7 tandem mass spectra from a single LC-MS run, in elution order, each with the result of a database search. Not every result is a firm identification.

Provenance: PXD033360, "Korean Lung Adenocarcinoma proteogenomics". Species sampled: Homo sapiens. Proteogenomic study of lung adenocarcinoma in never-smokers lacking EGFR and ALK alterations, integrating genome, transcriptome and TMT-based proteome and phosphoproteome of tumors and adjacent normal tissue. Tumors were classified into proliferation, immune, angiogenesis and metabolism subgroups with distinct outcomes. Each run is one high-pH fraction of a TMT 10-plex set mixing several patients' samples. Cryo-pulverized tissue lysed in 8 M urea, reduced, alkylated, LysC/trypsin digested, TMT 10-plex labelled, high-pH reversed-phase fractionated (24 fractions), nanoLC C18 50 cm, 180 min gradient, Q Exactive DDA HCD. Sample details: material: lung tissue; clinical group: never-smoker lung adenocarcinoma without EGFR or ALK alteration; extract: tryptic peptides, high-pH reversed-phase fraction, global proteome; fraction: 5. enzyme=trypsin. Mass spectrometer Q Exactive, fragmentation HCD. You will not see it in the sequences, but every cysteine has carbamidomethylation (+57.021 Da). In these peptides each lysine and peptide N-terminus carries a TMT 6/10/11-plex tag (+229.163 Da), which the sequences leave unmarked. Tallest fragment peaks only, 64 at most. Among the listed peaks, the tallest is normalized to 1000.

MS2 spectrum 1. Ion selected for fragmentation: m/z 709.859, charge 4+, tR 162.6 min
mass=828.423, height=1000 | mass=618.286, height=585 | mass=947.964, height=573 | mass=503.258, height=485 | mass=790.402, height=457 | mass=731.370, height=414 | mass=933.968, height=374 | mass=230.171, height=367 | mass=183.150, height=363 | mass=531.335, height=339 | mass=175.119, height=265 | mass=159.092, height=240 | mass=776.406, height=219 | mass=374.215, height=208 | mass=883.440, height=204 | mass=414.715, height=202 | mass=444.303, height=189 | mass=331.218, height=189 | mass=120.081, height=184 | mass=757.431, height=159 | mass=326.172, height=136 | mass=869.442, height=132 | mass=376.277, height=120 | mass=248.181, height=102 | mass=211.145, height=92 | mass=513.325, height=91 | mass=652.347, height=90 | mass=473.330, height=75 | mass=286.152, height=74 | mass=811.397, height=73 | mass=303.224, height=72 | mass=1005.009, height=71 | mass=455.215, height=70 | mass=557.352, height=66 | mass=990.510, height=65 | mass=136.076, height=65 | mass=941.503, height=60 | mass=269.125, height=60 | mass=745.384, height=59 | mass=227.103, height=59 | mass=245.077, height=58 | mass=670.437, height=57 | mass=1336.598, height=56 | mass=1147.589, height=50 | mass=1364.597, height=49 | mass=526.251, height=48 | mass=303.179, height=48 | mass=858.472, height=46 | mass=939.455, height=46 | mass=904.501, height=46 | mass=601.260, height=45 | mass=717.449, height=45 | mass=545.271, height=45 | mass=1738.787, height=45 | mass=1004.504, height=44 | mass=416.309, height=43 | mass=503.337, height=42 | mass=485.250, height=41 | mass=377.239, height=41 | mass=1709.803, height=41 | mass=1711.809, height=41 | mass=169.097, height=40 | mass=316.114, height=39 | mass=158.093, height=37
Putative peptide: TLSPEFNERFEWELPLDEAQR via the M+1 peak - near certain
Calculated monoisotopic mass: 2834.4078 Da; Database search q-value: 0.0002
Peaks accounted for: y1 (175.12), y2 (303.18), y3 (374.22), y4 (503.26), y5 (618.29), y6 (731.37), y7 (828.42), y7^2 (414.72), y8 (941.50), b1 (331.22), b2 (444.30), b3 (531.34), b5 (757.43), b6 (904.50), b8 (1147.59), b9^2 (652.35), b11^2 (790.40), b12^2 (883.44), b13^2 (947.96), b14^2 (1004.50), y1-NH3 (158.09), y2-NH3 (286.15), y4-H2O (485.25), y5-NH3 (601.26), y7-NH3 (811.40), b3-H2O (513.33), b13-NH3^2 (939.46), a1 (303.22), a2 (416.31), a3 (503.34), int LP-CO (183.15), int LP (211.15), int PE (227.10), int DE (245.08), int DEA (316.11), int PLD (326.17), int PLDE (455.22), int PLDEA (526.25), imm(F) (120.08), imm(W) (159.09), cleaved tag (230.17), b14^2 iso1 (1005.01)

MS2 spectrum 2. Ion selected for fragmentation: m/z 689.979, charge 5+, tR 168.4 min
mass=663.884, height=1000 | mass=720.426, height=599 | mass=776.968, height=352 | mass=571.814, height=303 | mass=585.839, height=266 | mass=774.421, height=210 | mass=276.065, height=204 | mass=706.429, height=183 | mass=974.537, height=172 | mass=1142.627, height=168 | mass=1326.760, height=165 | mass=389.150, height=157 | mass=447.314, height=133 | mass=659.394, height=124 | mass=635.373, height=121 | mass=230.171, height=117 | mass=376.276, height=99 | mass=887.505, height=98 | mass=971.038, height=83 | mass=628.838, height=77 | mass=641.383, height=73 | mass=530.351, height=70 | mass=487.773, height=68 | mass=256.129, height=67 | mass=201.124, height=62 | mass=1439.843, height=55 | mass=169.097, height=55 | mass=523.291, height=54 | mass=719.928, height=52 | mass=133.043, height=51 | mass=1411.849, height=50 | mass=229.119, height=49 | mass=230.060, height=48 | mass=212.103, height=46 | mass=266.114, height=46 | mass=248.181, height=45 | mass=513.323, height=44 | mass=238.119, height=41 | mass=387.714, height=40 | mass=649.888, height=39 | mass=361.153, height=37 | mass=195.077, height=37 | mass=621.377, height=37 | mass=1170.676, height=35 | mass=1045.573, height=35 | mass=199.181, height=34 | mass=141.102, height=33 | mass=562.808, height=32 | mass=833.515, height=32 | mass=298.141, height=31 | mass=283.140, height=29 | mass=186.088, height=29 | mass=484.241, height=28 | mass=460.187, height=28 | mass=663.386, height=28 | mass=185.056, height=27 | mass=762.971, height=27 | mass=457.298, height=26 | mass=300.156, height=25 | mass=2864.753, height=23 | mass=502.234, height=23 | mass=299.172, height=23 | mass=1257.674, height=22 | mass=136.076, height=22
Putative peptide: LGRPTLSSEVGIIICDIANPASLDEM(ox)AK via the M+1 peak - likely; alternatively LGRPTLSSEVGIIICDIANP(ox)ASLDEMAK via the M+1 peak - long shot
Localization is not certain.
Peaks accounted for, taking the likeliest candidate: y1 (376.28), y2 (447.31), b9 (1170.68), b9^2 (585.84), b10^2 (635.37), b11 (1326.76), b11^2 (663.88), b12 (1439.84), b12^2 (720.43), b13^2 (776.97), b14^2 (833.52), b16^2 (971.04), y3-CH4SO (530.35), y4-CH4SO (659.39), y5-CH4SO (774.42), y6-CH4SO (887.51), y7-CH4SO (974.54), y8-CH4SO (1045.57), y9-CH4SO (1142.63), a12 (1411.85), int PA-CO (141.10), int PA (169.10), int AN (186.09), int LS (201.12), int NP (212.10), int EV (229.12), int PAS-H2O (238.12), int PAS (256.13), int CD (276.07), int ANP (283.14), int IAN (299.17), int DIA (300.16), int ICD (389.15), int CDIA (460.19), int PASLD (484.24), int IICD (502.23), imm(C(cam)) (133.04), cleaved tag (230.17)

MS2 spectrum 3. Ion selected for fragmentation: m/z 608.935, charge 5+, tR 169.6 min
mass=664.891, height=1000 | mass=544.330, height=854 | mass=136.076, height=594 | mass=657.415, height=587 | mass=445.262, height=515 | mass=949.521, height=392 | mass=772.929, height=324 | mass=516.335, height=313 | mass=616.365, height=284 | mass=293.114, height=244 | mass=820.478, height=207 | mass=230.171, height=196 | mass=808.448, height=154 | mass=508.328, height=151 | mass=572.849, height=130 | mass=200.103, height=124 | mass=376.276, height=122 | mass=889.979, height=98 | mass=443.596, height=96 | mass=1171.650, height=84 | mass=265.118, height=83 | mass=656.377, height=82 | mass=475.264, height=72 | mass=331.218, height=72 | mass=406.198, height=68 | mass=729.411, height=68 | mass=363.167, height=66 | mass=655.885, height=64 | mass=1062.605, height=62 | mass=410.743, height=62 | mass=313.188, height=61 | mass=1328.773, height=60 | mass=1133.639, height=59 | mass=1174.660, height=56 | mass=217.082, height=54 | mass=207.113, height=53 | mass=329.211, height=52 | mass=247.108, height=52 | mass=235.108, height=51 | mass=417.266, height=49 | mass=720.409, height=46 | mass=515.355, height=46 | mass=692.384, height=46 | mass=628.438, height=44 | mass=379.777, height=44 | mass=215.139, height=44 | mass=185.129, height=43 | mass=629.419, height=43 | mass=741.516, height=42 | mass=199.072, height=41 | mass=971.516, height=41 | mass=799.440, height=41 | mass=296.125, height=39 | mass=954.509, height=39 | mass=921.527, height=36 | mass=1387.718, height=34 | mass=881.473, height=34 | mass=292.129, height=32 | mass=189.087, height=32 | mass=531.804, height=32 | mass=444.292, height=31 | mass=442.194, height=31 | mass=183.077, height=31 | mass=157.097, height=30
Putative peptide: TNVLYELAQYASEPSEQELLRK via the M+1 peak - near certain
Calculated monoisotopic mass: 3038.6330 Da; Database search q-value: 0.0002
Peaks accounted for: y1 (376.28), y4^2 (379.78), y6^2 (508.33), y7^2 (572.85), y8^2 (616.37), y9 (1328.77), y9^2 (664.89), y9^3 (443.60), y10^2 (729.41), y11^2 (772.93), y12^2 (808.45), y13^2 (889.98), b1 (331.22), b2 (445.26), b3 (544.33), b4 (657.42), b5 (820.48), b6 (949.52), b7 (1062.61), b8 (1133.64), y2-NH3 (515.36), y3-NH3 (628.44), y4-NH3 (741.52), y9-H2O^2 (655.89), y9-NH3^2 (656.38), y10-H2O^2 (720.41), y12-H2O^2 (799.44), y13-NH3^2 (881.47), a2 (417.27), a3 (516.34), a4 (629.42), a6 (921.53), int LA (185.13), int SE-CO (189.09), int SE-H2O (199.07), int AQ (200.10), int YA-CO (207.11), int SE (217.08), int YA (235.11), int YE-CO (265.12), int QY (292.13), int YE (293.11), int LAQ (313.19), int AQY (363.17), int LYE (406.20), int PSEQ (442.19), imm(Y) (136.08), cleaved tag (230.17)

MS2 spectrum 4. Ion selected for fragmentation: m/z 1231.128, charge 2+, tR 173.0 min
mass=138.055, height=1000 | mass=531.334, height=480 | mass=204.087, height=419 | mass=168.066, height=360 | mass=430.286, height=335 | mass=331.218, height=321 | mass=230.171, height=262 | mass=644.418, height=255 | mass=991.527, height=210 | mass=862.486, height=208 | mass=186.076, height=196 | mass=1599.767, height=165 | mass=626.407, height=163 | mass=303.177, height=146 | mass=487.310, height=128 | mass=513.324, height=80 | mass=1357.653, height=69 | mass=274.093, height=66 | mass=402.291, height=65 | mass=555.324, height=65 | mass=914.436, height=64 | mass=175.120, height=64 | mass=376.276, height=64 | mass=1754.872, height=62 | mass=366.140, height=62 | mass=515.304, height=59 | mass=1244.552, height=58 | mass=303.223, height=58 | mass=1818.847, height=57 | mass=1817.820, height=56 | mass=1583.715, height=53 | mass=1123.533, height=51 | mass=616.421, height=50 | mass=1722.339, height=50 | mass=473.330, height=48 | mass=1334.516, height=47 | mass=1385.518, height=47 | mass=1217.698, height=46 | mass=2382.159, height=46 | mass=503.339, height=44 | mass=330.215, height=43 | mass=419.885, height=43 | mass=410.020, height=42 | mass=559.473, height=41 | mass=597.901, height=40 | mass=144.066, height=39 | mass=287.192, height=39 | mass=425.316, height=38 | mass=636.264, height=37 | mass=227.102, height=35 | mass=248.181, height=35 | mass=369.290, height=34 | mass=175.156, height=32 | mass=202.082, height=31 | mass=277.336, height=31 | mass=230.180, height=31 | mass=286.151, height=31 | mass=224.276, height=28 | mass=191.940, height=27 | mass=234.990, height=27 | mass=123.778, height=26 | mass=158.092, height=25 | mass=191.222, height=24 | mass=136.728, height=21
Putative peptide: TVTIW(diox)EIINSEYFTAEQR - very likely
Calculated monoisotopic mass: 2460.2376 Da; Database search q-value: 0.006
Peaks accounted for: y1 (175.12), y2 (303.18), y7 (914.44), y10 (1244.55), y13 (1599.77), y14 (1817.82), b1 (331.22), b2 (430.29), b3 (531.33), b4 (644.42), b5 (862.49), b6 (991.53), b8 (1217.70), y1-NH3 (158.09), y2-NH3 (286.15), b3-H2O (513.32), b4-H2O (626.41), a1 (303.22), a2 (402.29), a3 (503.34), a4 (616.42), int NS (202.08), cleaved tag (230.17)

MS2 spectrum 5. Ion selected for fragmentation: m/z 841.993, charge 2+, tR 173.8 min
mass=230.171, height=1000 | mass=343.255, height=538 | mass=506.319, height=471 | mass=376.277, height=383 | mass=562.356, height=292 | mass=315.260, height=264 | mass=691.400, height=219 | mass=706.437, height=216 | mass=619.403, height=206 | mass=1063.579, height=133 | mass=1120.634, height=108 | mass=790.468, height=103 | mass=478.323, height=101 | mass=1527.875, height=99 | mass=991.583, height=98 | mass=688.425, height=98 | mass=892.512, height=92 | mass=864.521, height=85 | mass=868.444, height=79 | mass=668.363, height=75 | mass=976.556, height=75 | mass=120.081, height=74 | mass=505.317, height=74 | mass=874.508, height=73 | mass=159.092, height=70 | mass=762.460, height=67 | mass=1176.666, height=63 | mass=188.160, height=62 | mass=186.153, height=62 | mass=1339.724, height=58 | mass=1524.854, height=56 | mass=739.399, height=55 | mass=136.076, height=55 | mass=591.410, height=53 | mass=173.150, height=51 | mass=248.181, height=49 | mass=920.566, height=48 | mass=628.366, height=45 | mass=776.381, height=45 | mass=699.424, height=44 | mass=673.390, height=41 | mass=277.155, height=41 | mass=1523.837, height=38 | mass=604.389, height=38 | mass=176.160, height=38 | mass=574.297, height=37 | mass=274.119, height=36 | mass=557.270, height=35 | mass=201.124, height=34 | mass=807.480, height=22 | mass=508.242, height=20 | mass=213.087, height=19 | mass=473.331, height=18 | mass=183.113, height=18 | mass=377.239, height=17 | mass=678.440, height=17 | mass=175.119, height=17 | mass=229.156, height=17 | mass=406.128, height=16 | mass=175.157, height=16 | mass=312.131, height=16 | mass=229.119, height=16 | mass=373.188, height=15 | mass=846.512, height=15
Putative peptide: LYLSWVEWK via the M+1 peak - near certain
Calculated monoisotopic mass: 1680.9645 Da; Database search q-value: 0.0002
Peaks accounted for: y1 (376.28), y2 (562.36), y3 (691.40), y4 (790.47), y5 (976.56), y6 (1063.58), y7 (1176.67), y8 (1339.72), b1 (343.26), b2 (506.32), b3 (619.40), b4 (706.44), b5 (892.51), b6 (991.58), b7 (1120.63), y3-H2O (673.39), b4-H2O (688.43), b5-H2O (874.51), a1 (315.26), a2 (478.32), a3 (591.41), a4 (678.44), a5 (864.52), int LS-H2O (183.11), int LS (201.12), int VE (229.12), int SW (274.12), int YL (277.16), int SWV (373.19), imm(Y) (136.08), imm(W) (159.09), cleaved tag (230.17)

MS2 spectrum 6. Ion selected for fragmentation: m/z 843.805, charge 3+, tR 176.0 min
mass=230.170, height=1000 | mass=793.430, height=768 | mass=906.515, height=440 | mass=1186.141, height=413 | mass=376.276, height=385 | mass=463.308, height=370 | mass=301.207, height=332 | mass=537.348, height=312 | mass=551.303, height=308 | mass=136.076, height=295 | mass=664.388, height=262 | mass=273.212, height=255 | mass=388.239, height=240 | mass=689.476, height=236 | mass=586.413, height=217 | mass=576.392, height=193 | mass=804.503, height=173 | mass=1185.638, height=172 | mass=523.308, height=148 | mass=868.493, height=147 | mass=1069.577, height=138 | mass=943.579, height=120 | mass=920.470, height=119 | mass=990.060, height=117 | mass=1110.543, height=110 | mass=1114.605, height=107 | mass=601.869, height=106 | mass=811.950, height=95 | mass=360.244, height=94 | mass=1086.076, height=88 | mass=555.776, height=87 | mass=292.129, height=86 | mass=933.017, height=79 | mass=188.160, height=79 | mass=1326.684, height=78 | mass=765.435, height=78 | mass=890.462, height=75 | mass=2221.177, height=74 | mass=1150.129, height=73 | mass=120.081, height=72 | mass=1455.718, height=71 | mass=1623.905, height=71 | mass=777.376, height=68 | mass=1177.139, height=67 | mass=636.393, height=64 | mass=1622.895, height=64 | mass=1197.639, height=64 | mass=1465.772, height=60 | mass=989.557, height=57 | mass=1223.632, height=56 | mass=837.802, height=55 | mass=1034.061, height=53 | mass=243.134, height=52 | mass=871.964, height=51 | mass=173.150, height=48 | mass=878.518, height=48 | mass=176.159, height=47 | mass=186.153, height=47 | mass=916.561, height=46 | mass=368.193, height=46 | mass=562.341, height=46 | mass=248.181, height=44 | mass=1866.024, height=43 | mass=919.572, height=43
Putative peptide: ASYLEIYQEEIRDLLSK via the M+1 peak - near certain
Calculated monoisotopic mass: 2527.3940 Da; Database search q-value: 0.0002
Peaks accounted for: y1 (376.28), y2 (463.31), y3 (576.39), y4 (689.48), y5 (804.50), y7^2 (537.35), y8^2 (601.87), y11 (1622.90), y11^2 (811.95), y12^2 (868.49), y13^2 (933.02), y14^2 (989.56), y16^2 (1114.61), b1 (301.21), b2 (388.24), b3 (551.30), b4 (664.39), b5 (793.43), b6 (906.52), b7 (1069.58), b8 (1197.64), b9 (1326.68), b10 (1455.72), b13^2 (920.47), y6-NH3 (943.58), a1 (273.21), a2 (360.24), a3 (523.31), a4 (636.39), a5 (765.44), a6 (878.52), p-NH3^3 (837.80), int LE (243.13), int YQ (292.13), imm(Y) (136.08), cleaved tag (230.17), y14^2 iso1 (990.06), y11 iso1 (1623.91)

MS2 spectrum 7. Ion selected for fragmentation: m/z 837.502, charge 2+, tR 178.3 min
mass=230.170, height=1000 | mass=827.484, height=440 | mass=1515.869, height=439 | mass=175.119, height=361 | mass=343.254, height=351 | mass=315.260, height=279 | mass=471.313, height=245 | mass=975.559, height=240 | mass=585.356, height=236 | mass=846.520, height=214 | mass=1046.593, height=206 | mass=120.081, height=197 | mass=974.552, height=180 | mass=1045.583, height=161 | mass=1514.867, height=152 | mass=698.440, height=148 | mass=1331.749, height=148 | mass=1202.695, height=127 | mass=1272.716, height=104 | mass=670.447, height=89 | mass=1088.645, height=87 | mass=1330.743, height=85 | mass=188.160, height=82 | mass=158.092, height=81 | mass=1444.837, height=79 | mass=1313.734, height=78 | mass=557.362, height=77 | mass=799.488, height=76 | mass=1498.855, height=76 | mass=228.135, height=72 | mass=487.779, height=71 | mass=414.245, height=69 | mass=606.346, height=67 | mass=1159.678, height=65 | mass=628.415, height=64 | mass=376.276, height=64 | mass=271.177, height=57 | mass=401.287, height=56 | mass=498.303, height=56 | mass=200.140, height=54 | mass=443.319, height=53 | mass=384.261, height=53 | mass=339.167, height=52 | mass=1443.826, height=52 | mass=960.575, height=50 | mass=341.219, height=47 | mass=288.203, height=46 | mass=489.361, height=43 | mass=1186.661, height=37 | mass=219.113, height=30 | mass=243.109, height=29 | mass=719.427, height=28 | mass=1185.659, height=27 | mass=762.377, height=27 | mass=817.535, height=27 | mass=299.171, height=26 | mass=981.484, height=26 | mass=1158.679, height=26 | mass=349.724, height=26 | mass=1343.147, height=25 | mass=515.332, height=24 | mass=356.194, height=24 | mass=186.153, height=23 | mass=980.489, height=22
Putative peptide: LQNLEFALNLLR via the M+1 peak - near certain
Calculated monoisotopic mass: 1671.9875 Da; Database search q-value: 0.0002
Peaks accounted for: y1 (175.12), y2 (288.20), y3 (401.29), y4 (515.33), y5 (628.42), y7 (846.52), y8 (975.56), y9 (1088.65), y10 (1202.70), y11 (1330.74), b1 (343.25), b2 (471.31), b3 (585.36), b4 (698.44), b5 (827.48), b6 (974.55), b7 (1045.58), b8 (1158.68), b9 (1272.72), y1-NH3 (158.09), y2-NH3 (271.18), y3-NH3 (384.26), y4-NH3 (498.30), y10-NH3 (1185.66), y11-NH3 (1313.73), a1 (315.26), a2 (443.32), a3 (557.36), a4 (670.45), a5 (799.49), int NL-CO (200.14), int FA (219.11), int NL (228.14), int QN (243.11), int ALN (299.17), int LNL (341.22), int QNL (356.19), imm(F) (120.08), cleaved tag (230.17), b7 iso1 (1046.59), b8 iso1 (1159.68), y10-NH3 iso1 (1186.66), y11 iso1 (1331.75)